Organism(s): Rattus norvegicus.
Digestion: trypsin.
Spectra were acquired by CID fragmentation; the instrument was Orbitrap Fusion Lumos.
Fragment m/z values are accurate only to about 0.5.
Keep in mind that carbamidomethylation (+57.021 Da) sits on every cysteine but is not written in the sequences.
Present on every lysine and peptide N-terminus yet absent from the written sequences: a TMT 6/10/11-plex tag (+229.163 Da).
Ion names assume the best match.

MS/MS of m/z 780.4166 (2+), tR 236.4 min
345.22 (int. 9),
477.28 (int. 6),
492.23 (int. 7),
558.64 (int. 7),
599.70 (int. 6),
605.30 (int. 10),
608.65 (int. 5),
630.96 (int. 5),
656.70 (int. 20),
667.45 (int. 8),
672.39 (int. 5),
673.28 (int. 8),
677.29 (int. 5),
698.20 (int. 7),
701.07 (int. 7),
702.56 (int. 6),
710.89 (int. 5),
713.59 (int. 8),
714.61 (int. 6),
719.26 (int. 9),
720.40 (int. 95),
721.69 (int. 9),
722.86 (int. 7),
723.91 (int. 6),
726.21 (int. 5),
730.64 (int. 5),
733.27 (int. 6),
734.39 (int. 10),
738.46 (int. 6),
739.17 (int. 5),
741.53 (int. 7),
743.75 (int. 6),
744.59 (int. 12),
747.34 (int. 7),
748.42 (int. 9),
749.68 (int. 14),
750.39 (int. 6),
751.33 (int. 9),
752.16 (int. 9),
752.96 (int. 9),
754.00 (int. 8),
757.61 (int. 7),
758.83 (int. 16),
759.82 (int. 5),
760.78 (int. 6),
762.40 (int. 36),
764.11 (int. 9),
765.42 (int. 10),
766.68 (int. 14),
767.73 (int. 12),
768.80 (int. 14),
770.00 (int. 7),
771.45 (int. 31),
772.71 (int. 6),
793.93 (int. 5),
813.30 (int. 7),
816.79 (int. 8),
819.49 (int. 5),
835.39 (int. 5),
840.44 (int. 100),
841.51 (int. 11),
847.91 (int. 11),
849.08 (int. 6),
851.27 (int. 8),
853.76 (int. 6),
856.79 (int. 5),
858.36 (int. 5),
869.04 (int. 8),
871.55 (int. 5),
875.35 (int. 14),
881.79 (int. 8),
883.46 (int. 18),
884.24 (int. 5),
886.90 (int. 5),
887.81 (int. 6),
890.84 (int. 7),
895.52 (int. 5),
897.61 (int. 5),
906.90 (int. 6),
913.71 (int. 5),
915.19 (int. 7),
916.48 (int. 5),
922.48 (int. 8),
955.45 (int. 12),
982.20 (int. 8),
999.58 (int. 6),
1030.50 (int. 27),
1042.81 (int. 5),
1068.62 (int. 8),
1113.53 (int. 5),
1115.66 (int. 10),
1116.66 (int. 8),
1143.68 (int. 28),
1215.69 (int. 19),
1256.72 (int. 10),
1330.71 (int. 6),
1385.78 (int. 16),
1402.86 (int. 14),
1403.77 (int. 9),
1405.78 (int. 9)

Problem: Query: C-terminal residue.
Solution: It is arginine (R).

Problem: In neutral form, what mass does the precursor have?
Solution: 1558.819 Da; that is (m/z − 1.00728) times 2.

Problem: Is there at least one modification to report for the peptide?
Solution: No, there is none to report.

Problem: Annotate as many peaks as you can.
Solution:
m/z 840.44: y6
m/z 955.45: y7 +D
m/z 1068.62: y8 +I
m/z 1215.69: y9 +F
m/z 345.22: b1 +D
m/z 492.23: b2 +F
m/z 605.30: b3 +I
m/z 720.40: b4 +D
m/z 883.46: b5 +Y
m/z 1030.50: b6 +F
m/z 1143.68: b7 +L
m/z 1256.72: b8 +I
m/z 1385.78: b9 +E
m/z 1115.66: a7
m/z 771.45: p-H2O^2+
m/z 841.51: y6 isotope

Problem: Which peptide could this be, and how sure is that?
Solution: DFIDYFLIER
How sure: 99%